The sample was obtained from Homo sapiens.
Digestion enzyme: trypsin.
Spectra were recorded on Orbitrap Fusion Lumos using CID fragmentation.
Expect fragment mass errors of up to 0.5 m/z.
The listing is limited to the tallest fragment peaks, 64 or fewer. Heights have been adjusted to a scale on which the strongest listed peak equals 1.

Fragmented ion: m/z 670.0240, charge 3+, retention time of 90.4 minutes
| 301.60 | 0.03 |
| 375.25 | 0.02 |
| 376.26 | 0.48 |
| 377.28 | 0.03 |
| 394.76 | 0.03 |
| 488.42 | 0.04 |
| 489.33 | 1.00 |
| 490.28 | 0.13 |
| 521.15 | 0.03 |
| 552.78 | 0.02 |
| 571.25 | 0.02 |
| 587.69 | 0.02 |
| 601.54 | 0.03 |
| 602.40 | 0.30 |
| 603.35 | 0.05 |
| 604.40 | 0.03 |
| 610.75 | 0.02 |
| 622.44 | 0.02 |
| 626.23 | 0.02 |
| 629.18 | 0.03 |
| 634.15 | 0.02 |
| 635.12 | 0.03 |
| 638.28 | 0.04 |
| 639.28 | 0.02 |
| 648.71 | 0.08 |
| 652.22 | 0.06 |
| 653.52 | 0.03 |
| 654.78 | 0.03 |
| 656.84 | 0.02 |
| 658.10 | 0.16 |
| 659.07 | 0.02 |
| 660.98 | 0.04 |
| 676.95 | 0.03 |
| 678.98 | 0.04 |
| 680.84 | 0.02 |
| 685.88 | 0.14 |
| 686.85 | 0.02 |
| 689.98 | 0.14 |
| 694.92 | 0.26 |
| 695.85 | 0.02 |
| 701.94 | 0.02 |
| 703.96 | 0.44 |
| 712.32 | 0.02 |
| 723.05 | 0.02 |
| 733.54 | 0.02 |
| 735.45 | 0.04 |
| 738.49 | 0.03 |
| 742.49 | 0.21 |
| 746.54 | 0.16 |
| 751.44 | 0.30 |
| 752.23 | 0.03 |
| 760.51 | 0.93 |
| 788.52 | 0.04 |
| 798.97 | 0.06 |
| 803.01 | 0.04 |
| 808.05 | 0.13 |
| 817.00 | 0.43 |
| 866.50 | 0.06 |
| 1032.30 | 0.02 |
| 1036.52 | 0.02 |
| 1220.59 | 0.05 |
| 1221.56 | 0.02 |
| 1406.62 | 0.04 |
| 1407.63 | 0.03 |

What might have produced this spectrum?
LYSSIDHESSTWIIK[+229.1629] [confident]

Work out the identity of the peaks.
376.26 y1+ | 377.28 y1+ iso1 | 394.76 y4++ | 489.33 y2+ | 490.28 y2+ iso1 | 602.40 y3+ | 603.35 y3+ iso1 | 694.92 b12-H2O++ | 703.96 b12++ | 723.05 y10++ | 751.44 b13-H2O++ | 760.51 b13++ | 788.52 y4+ | 808.05 b14-H2O++ | 817.00 b14++ | 866.50 y13++ | 1220.59 b11+ | 1221.56 b11+ iso1 | 1406.62 b12+ | 1407.63 b12+ iso1